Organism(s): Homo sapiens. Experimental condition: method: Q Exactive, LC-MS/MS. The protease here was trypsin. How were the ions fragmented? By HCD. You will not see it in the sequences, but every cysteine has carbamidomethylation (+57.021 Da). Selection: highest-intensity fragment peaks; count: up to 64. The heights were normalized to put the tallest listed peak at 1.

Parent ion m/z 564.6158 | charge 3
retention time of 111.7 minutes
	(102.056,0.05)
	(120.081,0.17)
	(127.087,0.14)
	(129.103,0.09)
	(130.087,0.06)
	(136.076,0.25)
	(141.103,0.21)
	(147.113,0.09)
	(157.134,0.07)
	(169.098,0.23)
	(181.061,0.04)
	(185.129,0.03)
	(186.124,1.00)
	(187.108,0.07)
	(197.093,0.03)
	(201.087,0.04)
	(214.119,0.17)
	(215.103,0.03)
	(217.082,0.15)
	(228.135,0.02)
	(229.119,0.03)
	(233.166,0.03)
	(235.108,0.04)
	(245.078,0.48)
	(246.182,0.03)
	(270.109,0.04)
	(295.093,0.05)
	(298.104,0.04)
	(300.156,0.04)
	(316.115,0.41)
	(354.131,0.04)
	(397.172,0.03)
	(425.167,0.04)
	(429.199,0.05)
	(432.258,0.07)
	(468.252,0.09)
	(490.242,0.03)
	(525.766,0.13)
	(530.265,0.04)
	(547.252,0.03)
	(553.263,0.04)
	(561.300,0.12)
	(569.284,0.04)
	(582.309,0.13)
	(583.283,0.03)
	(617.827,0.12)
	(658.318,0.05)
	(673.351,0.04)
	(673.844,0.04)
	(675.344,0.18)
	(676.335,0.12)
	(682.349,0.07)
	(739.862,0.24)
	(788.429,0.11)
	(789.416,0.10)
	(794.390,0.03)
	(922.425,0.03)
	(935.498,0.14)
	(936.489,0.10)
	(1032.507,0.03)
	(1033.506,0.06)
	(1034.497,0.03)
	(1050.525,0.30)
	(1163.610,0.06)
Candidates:
- NVDEAIN[Deamidated]FINEREK | 99%
Error: +5.5 ppm | Explained intensity: 73% | Cleavages seen: 11 of 13 | Protein match: Aldehyde dehydrogenase family 3 member A2 (ALDH3A2, P51648) | Protein's organism: Homo sapiens | Measured neutral mass: 1690.826 Da
Interpreted peaks:
y1: 147.113
y3: 432.258
y4: 561.300
y5: 675.344
y6: 788.429
y7: 935.498
y7 2+: 468.252
y8: 1050.525
y8 2+: 525.766
y9: 1163.610
y9 2+: 582.309
y10 2+: 617.827
y11 2+: 682.349
y12 2+: 739.862
b2: 214.119
y1-H2O: 129.103
y1-NH3: 130.087
y5-NH3: 658.318
y8-H2O: 1032.507
y8-NH3: 1033.506
b2-NH3: 197.093
a2: 186.124
int(AI-CO): 157.134
int(AI): 185.129
int(VD-CO): 187.108
int(EA): 201.087
int(VD): 215.103
int(DE-CO): 217.082
int(IN): 228.135
int(IN[Deamidated]): 229.119
int(DE): 245.078
int(DEA-H2O): 298.104
int(AIN[Deamidated]): 300.156
int(DEA): 316.115
int(DEAI): 429.199
immonium E: 102.056
immonium F: 120.081